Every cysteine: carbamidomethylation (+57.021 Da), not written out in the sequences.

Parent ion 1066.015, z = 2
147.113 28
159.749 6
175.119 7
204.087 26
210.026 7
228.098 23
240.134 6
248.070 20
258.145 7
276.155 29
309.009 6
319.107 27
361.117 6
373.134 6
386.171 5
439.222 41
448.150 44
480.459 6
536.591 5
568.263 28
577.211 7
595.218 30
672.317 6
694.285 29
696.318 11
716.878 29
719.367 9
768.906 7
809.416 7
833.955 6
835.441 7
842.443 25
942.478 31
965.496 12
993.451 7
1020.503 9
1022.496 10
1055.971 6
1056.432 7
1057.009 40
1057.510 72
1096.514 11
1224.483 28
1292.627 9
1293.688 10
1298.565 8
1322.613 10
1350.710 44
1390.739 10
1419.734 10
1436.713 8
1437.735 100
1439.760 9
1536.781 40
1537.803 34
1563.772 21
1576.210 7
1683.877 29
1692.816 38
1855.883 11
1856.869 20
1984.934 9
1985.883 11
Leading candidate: SCAEFVSGSQLRIQEYEK, high
Modified residues: only the fixed ones; Elemental formula: C91H143N25O32S; Calculated mass: 2130.0052 Da; Bond coverage: 15 of 17; Organism: Mus musculus
Peak annotations:
147.113 28 y1
159.749 6 ?
175.119 7 ?
204.087 26 ?
210.026 7 ?
228.098 23 ?
240.134 6 ?
248.070 20 b2
258.145 7 y2-18
276.155 29 y2
309.009 6 ?
319.107 27 b3
361.117 6 int CAE
373.134 6 ?
386.171 5 ?
439.222 41 y3
448.150 44 b4
480.459 6 ?
536.591 5 ?
568.263 28 y4
577.211 7 b5-18
595.218 30 b5
672.317 6 ?
694.285 29 b6
696.318 11 y5
716.878 29 ?
719.367 9 y12^2
768.906 7 y13^2
809.416 7 y6
833.955 6 ?
835.441 7 ?
842.443 25 y14^2
942.478 31 y16^2
965.496 12 y7
993.451 7 ?
1020.503 9 ?
1022.496 10 y17^2
1055.971 6 ?
1056.432 7 ?
1057.009 40 prec-18^2
1057.510 72 prec-17^2
1096.514 11 ?
1224.483 28 ?
1292.627 9 ?
1293.688 10 y10
1298.565 8 ?
1322.613 10 b12
1350.710 44 y11
1390.739 10 ?
1419.734 10 y12-18
1436.713 8 ?
1437.735 100 y12
1439.760 9 ?
1536.781 40 y13
1537.803 34 ?
1563.772 21 b14
1576.210 7 ?
1683.877 29 y14
1692.816 38 b15
1855.883 11 b16
1856.869 20 ?
1984.934 9 b17
1985.883 11 ?

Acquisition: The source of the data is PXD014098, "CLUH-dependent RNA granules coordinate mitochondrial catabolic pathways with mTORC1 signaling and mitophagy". The material is from Mus musculus. Sample conditions: material: primary hepatocytes; genotype: liver-specific Cluh knockout. The digesting enzyme was trypsin. Spectra from Q Exactive, fragmentation method HCD.